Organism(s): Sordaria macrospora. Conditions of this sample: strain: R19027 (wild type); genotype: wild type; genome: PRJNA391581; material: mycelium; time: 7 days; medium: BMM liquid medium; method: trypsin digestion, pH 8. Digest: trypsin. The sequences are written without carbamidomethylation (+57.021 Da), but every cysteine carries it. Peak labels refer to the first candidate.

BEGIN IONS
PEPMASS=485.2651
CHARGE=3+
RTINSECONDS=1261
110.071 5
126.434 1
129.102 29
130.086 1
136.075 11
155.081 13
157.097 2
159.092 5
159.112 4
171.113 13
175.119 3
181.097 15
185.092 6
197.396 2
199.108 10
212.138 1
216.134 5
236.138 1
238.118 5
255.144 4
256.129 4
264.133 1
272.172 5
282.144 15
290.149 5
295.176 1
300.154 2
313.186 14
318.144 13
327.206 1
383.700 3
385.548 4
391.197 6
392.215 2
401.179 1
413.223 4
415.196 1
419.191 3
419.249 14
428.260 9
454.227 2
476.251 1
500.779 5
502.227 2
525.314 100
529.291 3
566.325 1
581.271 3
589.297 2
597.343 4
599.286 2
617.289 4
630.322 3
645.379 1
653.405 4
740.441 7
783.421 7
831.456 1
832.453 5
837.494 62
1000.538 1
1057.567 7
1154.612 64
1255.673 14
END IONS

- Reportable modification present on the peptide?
  No.

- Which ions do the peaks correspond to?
  y5 525.314
y11 1154.612
y8 837.494
internal-GV-CO 129.102
b3-H2O 282.144
b2-H2O 181.097
y12 1255.673
y8++ 419.249
internal-PSK 313.186
internal-PGY 318.144
a2 171.113
internal-PG 155.081
imm(Y) 136.075
b2 199.108
y4 428.260
y7 740.441
y10 1057.567
internal-PS 185.092
y2 272.172
y9++ 500.779
internal-SK 216.134
internal-TPG-H2O 238.118
y2-NH3 255.144
y11+++ 385.548
y6 653.405
internal-TPG 256.129
b6 617.289
y10++ 529.291
internal-TPGY 419.191
y1 175.119
internal-PGYPSK 630.322
internal-PGYPS 502.227
a6 589.297
internal-GV 157.097
b6-H2O 599.286
b3 300.154
b5 454.227
internal-YPSK 476.251
y6++ 327.206
internal-PSKPGV 566.325
y9 1000.538
internal-PSK-H2O 295.176
internal-PGYP 415.196

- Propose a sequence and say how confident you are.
  PTTPGYPSKPGVPR - almost certain